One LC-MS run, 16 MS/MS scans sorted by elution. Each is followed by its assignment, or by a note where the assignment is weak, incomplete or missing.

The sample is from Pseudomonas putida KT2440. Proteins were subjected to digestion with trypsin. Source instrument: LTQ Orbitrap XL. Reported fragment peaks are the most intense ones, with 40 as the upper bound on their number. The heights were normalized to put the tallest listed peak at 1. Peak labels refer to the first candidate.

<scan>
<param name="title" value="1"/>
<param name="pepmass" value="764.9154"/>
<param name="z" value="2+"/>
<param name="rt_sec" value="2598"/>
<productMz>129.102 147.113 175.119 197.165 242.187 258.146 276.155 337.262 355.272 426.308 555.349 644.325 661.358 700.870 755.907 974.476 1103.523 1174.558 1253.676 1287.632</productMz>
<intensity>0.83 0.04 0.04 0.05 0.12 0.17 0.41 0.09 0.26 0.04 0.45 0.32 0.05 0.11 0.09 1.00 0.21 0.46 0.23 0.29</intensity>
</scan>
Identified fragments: y1 +K = 147.113; y2 +E = 276.155; y6 = 661.358; y9 +PTD = 974.476; y10 +E = 1103.523; y11 +A = 1174.558; y12 +I = 1287.632; y12++ = 644.325; y13++ +L = 700.870; b2 +KL = 242.187; b3 +I = 355.272; b4 +A = 426.308; b5 +E = 555.349; b12 = 1253.676; y1-H2O = 129.102; y2-H2O = 258.146; b3-H2O = 337.262; precursor-H2O++ = 755.907
Match: KLIAEPTDKAADEK
Probability: 99%
Alternative assignments: n/a
Formula: C66H113N17O24
Calculated monoisotopic mass: 1527.8144 Da
Mass error: +1.2 ppm
Explained intensity: 98%
Backbone bonds with an ion: 8 of 13

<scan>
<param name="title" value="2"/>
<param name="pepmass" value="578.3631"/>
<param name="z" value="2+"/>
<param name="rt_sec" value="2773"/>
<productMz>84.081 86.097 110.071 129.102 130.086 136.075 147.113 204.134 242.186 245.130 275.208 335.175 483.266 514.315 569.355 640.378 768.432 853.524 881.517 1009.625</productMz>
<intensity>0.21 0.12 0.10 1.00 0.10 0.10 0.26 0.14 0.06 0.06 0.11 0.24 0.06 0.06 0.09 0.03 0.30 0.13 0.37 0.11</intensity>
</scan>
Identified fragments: y1 +K = 147.113; y2 +K = 275.208; b6 = 640.378; b7 +Q = 768.432; b8 +L = 881.517; b9 +K = 1009.625; y1-H2O = 129.102; y1-NH3 = 130.086; a8 = 853.524; precursor-H2O++ = 569.355; internal LK = 242.186; Imm-K-NH3 = 84.081; Imm-L/I = 86.097
Match: LRGEIAQLKK
Probability: 90%
Alternative assignments: n/a
Formula: C51H94N16O14
Calculated monoisotopic mass: 1154.7135 Da
Mass error: -1.6 ppm
Explained intensity: 79%
Backbone bonds with an ion: 4 of 9

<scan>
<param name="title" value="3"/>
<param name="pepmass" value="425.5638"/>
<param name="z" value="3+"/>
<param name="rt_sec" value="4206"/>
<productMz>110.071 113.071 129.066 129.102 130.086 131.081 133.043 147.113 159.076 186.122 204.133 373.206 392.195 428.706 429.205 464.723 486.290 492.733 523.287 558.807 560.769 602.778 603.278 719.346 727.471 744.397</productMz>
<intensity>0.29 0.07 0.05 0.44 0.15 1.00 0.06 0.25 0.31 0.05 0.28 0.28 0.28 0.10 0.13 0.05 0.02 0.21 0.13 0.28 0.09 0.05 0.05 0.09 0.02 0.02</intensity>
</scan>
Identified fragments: y1 +K = 147.113; y3 +PE = 373.206; y4 +L = 486.290; y6 +IK = 727.471; y9++ +GC(+57.02)T = 523.287; y10++ +A = 558.807; b2 +SA = 159.076; y1-H2O = 129.102; y1-NH3 = 130.086; a2 = 131.081; internal AG = 129.066; Imm-C(cam) = 133.043
Match: SAAGC(+57.02)TIKLPEK
Probability: 99%
Alternative assignments: n/a
Formula: C54H95N15O18S
Calculated monoisotopic mass: 1273.6700 Da
Mass error: -0.4 ppm
Explained intensity: 63%
Backbone bonds with an ion: 6 of 11

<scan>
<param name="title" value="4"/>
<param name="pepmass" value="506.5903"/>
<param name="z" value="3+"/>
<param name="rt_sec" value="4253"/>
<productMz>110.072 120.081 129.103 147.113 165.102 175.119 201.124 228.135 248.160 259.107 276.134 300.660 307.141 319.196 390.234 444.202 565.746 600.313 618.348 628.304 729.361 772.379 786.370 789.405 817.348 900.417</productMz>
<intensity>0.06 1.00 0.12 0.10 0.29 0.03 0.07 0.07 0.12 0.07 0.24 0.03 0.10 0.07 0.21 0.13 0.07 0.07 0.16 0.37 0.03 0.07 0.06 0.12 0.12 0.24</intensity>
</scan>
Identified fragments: y1 +K = 147.113; y2 +T = 248.160; y3 +A = 319.196; y4 +A = 390.234; y6 +ID = 618.348; y8 +GN = 789.405; b6 = 628.304; b7 +T = 729.361; b8 +G = 786.370; b9 +N = 900.417; y1-H2O = 129.103; y8-NH3 = 772.379; a2 = 201.124; a6 = 600.313; internal NI = 228.135
Match: DLRDGATGNIDAATK
Probability: 99%
Alternative assignments: n/a
Formula: C61H104N20O25
Calculated monoisotopic mass: 1516.7481 Da
Mass error: +0.6 ppm
Explained intensity: 46%
Backbone bonds with an ion: 8 of 14

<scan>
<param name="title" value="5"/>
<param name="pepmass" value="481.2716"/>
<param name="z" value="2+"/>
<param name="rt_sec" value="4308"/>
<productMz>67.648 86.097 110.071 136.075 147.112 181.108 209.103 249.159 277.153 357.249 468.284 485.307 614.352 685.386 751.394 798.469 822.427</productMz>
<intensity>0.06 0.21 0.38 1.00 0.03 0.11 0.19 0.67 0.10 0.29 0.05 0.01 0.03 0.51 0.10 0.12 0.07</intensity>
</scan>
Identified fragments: y1 +K = 147.112; y3 +PL = 357.249; y4 +Q = 485.307; y5 +E = 614.352; y6 +A = 685.386; y7 +L = 798.469; b2 +YL = 277.153; y4-NH3 = 468.284; a2 = 249.159; Imm-L/I = 86.097; Imm-Y = 136.075
Match: YLAEQPLK
Probability: 99%
Alternative assignments: n/a
Formula: C45H72N10O13
Calculated monoisotopic mass: 960.5280 Da
Mass error: +0.6 ppm
Explained intensity: 77%
Backbone bonds with an ion: 6 of 7

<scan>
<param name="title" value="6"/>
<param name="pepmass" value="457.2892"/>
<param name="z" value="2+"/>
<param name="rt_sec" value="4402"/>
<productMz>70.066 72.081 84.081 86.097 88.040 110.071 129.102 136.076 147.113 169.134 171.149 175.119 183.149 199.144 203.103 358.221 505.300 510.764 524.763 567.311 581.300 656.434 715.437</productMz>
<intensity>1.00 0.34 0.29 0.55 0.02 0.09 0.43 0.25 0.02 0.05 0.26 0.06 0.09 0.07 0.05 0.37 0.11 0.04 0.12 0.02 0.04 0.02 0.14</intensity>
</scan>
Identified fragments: y1 +K = 147.113; y5 = 505.300; y7 +PI = 715.437; y7++ = 358.221; b2 +VV = 199.144; y1-H2O = 129.102; a2 = 171.149; Imm-P = 70.066; Imm-V = 72.081; Imm-K-NH3 = 84.081; Imm-L/I = 86.097
Match: VVPIASVTK
Probability: 90%
Alternative assignments: n/a
Formula: C42H76N10O12
Calculated monoisotopic mass: 912.5644 Da
Mass error: -0.6 ppm
Explained intensity: 81%
Backbone bonds with an ion: 3 of 8

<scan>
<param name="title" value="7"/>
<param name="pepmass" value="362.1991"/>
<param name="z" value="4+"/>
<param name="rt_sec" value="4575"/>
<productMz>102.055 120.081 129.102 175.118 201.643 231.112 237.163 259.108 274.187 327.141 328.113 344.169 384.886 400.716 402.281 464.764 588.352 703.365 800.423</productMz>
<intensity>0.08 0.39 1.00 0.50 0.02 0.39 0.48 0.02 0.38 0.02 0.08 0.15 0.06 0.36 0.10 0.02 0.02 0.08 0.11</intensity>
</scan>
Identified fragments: y1 +R = 175.118; y2 +V = 274.187; y3 +K = 402.281; y3++ = 201.643; y4++ +A = 237.163; y6 +DD = 703.365; y7 +P = 800.423; y7++ = 400.716; y8++ +K = 464.764; b2-NH3 = 259.108; internal PDD = 328.113; Imm-E = 102.055; Imm-F = 120.081
Match: QFELKPDDAKVR
Probability: 90%
Alternative assignments: QFELKPDEGKVR - 5%
Formula: C64H104N18O20
Calculated monoisotopic mass: 1444.7674 Da
Mass error: -0.1 ppm
Explained intensity: 61%
Backbone bonds with an ion: 7 of 11

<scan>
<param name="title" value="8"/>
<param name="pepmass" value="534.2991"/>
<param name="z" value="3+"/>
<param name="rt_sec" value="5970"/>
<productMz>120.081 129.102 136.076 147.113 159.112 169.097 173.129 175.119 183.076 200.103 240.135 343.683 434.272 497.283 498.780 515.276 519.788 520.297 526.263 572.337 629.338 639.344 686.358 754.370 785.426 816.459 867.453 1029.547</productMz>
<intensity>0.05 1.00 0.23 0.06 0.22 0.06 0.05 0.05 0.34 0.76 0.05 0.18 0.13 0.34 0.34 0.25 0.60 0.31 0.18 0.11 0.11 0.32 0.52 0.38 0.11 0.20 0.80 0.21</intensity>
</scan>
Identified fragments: y1 +K = 147.113; y5 = 629.338; y6 +G = 686.358; y6++ = 343.683; y7 +V = 785.426; y9 +PF = 1029.547; y9++ = 515.276; b6 = 572.337; b8 +PF = 816.459; y1-H2O = 129.102; Imm-F = 120.081
Match: SKGISVPFVGPDNRK
Probability: 65%
Alternative assignments: SKGLSVPFVGPDNRK - 20%

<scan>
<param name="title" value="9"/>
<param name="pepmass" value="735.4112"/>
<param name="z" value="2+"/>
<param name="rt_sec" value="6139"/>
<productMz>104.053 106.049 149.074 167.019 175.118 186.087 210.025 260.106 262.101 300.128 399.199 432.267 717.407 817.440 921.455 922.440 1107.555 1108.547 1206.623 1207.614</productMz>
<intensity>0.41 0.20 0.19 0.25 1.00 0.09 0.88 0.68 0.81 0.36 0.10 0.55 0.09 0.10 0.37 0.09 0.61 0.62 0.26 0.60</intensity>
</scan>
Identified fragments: y1 +R = 175.118; y3 +TR = 432.267; y6 +GID = 717.407; b2 +AN = 186.087; b3 +N = 300.128; b4 +V = 399.199
Match: ANNVVAIAGIDTRR
Probability: 90%
Alternative assignments: n/a
Formula: C61H108N22O20
Calculated monoisotopic mass: 1468.8110 Da
Mass error: -2.2 ppm
Explained intensity: 26%
Backbone bonds with an ion: 6 of 13

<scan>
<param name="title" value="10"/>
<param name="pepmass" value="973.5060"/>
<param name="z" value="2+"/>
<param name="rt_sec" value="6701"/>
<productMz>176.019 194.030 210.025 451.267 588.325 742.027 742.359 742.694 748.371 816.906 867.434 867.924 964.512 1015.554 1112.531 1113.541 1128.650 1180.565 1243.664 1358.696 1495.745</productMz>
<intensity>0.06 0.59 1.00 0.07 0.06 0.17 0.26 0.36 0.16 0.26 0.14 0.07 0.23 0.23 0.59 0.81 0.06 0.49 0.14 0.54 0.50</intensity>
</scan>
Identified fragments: y10 = 1015.554; y11 +I = 1128.650; y12 +D = 1243.664; y14 +HD = 1495.745; y14++ = 748.371; y15++ +H = 816.906; y16++ +T = 867.434; b4 = 451.267; b5 +H = 588.325; b13 = 1358.696; precursor-H2O++ = 964.512
Match: VLTHHDDIAATLAEQGVR
Probability: 90%
Alternative assignments: n/a
Formula: C83H136N26O28
Calculated monoisotopic mass: 1945.0017 Da
Mass error: -2.2 ppm
Explained intensity: 35%
Backbone bonds with an ion: 8 of 17

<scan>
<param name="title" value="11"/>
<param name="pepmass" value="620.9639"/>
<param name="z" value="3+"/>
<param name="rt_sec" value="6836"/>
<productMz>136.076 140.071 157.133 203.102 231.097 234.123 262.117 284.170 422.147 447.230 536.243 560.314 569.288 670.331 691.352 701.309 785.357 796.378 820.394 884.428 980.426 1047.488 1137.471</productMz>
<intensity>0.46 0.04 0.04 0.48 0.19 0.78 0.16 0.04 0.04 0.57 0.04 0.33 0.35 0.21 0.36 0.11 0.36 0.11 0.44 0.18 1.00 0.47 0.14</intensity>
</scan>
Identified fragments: y2 +HK = 284.170; y5 +PGM = 569.288; y6 +T = 670.331; y7 +D = 785.357; y8 +V = 884.428; y9 +Y = 1047.488; b2 +TE = 231.097; b7 = 701.309; b8-H2O = 796.378; a2 = 203.102; Imm-Y = 136.076
Match: TEGDVQAIYVDTPGMHK
Probability: 99%
Alternative assignments: n/a
Formula: C80H125N21O28S
Calculated monoisotopic mass: 1859.8724 Da
Mass error: -1.3 ppm
Explained intensity: 43%
Backbone bonds with an ion: 8 of 16
Likely also present: NFC(+57.02)EMIGTNR [z=2] - b2 = 262.117; b3 = 422.147; y4 = 447.230; y5 = 560.314; y6 = 691.352; y7 = 820.394; y8 = 980.426

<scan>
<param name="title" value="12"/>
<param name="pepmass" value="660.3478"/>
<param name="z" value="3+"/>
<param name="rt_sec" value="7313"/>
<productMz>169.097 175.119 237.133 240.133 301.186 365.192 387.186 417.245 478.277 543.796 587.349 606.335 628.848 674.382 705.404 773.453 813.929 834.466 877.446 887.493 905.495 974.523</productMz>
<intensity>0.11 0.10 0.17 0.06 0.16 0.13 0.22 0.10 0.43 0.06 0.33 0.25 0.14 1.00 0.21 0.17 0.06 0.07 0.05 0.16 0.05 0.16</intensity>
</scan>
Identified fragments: y1 +R = 175.119; y3 +LE = 417.245; y5 +GI = 587.349; y6 +S = 674.382; y7 +V = 773.453; y8 +N = 887.493; y9 +S = 974.523; b2 +VH = 237.133; b3 +Q = 365.192; b4 +L = 478.277; b5 +Q = 606.335; b6 +V = 705.404; b8 +GD = 877.446
Match: VHQLQVGDQSNVSGILER
Probability: 99%
Alternative assignments: n/a
Formula: C83H139N27O29
Calculated monoisotopic mass: 1978.0232 Da
Mass error: -0.8 ppm
Explained intensity: 78%
Backbone bonds with an ion: 13 of 17

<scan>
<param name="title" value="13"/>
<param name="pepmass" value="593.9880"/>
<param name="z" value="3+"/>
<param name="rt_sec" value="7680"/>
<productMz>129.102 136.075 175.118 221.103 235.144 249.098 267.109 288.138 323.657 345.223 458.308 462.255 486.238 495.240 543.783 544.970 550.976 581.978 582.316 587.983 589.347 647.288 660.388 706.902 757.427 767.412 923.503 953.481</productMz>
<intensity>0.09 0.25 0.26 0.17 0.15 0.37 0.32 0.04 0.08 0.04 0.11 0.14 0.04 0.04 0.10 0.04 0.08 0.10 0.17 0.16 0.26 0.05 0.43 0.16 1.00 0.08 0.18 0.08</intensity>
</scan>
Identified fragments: y1 +R = 175.118; y3 +AV = 345.223; y4 +L = 458.308; y5 +M = 589.347; y6 +A = 660.388; y13++ = 706.902; y14++ +T = 757.427; y15+++ +H = 550.976; b2 +EH = 267.109; b2-H2O = 249.098; b9-H2O++ = 495.240; precursor-H2O+++ = 587.983
Match: EHTVRPGETLAMLAVR
Probability: 65%
Alternative assignments: EHTVRPGETLAMIAVR - 20%

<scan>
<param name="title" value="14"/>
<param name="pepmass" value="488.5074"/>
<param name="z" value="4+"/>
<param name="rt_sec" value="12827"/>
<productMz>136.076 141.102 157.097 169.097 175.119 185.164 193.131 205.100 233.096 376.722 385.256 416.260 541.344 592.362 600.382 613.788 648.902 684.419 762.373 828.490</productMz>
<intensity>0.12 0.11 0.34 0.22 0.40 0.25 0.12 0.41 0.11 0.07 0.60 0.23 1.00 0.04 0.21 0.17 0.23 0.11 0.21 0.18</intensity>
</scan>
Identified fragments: y1 +R = 175.119; y3 +PL = 385.256; y3++ = 193.131; y5 +GV = 541.344; b2 +TM = 233.096; a2 = 205.100; internal GV = 157.097
Match: TMADSALHEAAQALGVPLR
Probability: 90%
Alternative assignments: n/a
Formula: C83H139N25O27S
Calculated monoisotopic mass: 1949.9993 Da
Mass error: +0.6 ppm
Explained intensity: 58%
Backbone bonds with an ion: 4 of 18

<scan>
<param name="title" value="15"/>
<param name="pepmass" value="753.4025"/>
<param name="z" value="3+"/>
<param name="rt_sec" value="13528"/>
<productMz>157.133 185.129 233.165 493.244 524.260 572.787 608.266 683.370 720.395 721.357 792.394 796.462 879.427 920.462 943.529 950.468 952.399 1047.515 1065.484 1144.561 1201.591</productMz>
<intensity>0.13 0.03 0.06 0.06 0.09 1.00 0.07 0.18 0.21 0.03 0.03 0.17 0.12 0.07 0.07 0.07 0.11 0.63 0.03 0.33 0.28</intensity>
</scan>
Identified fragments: y5 = 493.244; y6 +D = 608.266; y7 +I = 721.357; y8 +A = 792.394; y9 +S = 879.427; y10 +A = 950.468; y11 +P = 1047.515; y11++ = 524.260; y12 +P = 1144.561; y12++ = 572.787; y13 +G = 1201.591; b2 +AI = 185.129; b7 = 683.370; b8 +I = 796.462; b9 +F = 943.529; a2 = 157.133
Match: AIEQAGLIFLGPPASAIDAMGSK selected as M+1
Probability: 90%
Alternative assignments: n/a
Formula: C101H165N25O31S
Calculated monoisotopic mass: 2256.1824 Da
Explained intensity: 87%
Backbone bonds with an ion: 13 of 22

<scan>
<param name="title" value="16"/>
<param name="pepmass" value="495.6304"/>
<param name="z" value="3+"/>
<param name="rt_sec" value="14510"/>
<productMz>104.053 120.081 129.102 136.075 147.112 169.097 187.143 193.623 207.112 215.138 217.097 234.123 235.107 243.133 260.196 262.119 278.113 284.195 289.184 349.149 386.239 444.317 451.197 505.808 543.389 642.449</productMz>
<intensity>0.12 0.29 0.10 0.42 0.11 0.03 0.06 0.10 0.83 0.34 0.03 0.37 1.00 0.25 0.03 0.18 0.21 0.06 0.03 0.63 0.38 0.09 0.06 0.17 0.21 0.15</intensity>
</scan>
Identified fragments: y1 +K = 147.112; y2 +L = 260.196; y3++ +L = 187.143; y4 +A = 444.317; y5 +V = 543.389; y6 +V = 642.449; b2 +LE = 243.133; y1-H2O = 129.102; y10-H2O++ = 505.808; a2 = 215.138; internal VAL = 284.195; Imm-M = 104.053
Match: LELTPGTMVVALLK
Probability: 99%
Alternative assignments: n/a
Formula: C68H121N15O19S
Calculated monoisotopic mass: 1483.8684 Da
Mass error: +0.7 ppm
Explained intensity: 27%
Backbone bonds with an ion: 7 of 13